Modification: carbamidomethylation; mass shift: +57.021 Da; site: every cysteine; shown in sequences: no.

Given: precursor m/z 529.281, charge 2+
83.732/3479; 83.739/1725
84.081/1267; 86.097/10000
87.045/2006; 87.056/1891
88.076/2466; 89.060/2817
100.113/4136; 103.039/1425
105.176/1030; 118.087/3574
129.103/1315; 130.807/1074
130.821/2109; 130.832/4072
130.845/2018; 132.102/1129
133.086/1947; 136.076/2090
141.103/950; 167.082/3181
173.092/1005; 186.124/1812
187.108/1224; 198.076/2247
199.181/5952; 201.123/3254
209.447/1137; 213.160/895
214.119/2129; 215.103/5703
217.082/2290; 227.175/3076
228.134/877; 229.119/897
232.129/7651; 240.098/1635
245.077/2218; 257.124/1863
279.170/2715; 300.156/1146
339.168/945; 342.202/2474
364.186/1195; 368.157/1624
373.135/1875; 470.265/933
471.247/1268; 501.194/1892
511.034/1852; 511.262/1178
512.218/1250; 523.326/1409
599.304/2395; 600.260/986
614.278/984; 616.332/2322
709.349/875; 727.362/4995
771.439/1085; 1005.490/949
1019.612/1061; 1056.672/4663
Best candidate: LLDEQQVNV, 99%
Modified residues: none | Elemental formula: C45H76N12O17 | Calculated mass: 1056.5451 Da | Intensity explained: 39% | Cleavages seen: 7 of 8 | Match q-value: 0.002 | Protein: DNA-binding protein inhibitor ID-1 (ID1, P41134) | Protein's organism: Homo sapiens | Precursor neutral mass: 1056.547 Da
Peak labels: 86.097 L/I immonium, 87.056 N immonium, 118.087 y1, 199.181 a2, 214.119 y2-H2O, 215.103 y2-NH3, 227.175 b2, 232.129 y2, 342.202 b3, 373.135 int DEQ, 471.247 b4, 501.194 int DEQQ, 599.304 b5, 709.349 b6-H2O, 727.362 b6

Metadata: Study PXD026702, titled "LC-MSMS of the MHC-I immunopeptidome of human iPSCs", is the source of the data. The sample under study is from Homo sapiens. Cell pellets lysed in detergent buffer, MHC-I complexes immunoprecipitated with W6/32 beads, acid-eluted, peptides desalted on C18 stage tips; nanoLC C18 (56 or 106 min gradient) on Q Exactive HF, positive mode, top-20 DDA. Sample details: strain: hiPSC22; material: cells; treatment: untreated; extract: MHC class I immunoprecipitation (W6/32). No protease digestion was performed before the peptides were measured. Acquired on Q Exactive HF.